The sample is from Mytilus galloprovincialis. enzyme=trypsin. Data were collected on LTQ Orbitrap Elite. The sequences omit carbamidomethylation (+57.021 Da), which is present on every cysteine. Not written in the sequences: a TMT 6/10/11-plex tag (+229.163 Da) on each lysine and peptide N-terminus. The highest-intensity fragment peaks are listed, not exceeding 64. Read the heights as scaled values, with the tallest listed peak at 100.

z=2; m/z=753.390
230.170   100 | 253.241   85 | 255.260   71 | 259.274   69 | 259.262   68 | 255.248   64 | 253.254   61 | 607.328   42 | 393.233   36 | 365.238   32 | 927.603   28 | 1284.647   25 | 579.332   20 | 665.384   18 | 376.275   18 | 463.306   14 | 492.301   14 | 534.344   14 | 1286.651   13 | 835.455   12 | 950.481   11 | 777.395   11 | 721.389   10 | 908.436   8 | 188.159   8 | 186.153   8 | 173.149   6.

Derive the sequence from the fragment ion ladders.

The precursor's neutral mass is 1504.765 Da, given m/z 753.390 and charge 2+.

For the y series, read from the C-terminus and start from water plus a proton (19.018):
y1 376.275: +357.257 = K(+229.16)
y2 463.306: +87.031 = S
y3 534.344: +71.038 = A
y4 665.384: +131.040 = M
Difference between MH+ and the last y ion: 840.39 = a gap, not read here

b series, N-terminal end first, starting from the mass of a proton (1.007):
b1 393.233: +392.226 = Y with the terminal +229.16
b2 492.301: +99.068 = V
b3 607.328: +115.027 = D

Between the cleavages of b 607.328 and y 665.384, by the precursor mass: 234.07 = a gap, perhaps M(+15.99) + S

These steps get as far as YVD[234.07]MASK, leaving the gaps open.

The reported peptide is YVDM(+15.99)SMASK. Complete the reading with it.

M(+15.99)S weighs 234.067, for the gap of 234.07.
The whole peptide comes to 1504.767 Da, against 1504.765 measured.

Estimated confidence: 0.95
Labelled peaks: {"230.170": "intact tag", "365.238": "a1", "376.275": "y1", "393.233": "b1", "463.306": "y2", "492.301": "b2", "534.344": "y3", "579.332": "a3", "607.328": "b3", "665.384": "y4", "721.389": "precursor-CH4SO++", "777.395": "b5-CH4SO", "835.455": "y6-CH4SO", "908.436": "b6-CH4SO", "950.481": "y7-CH4SO"}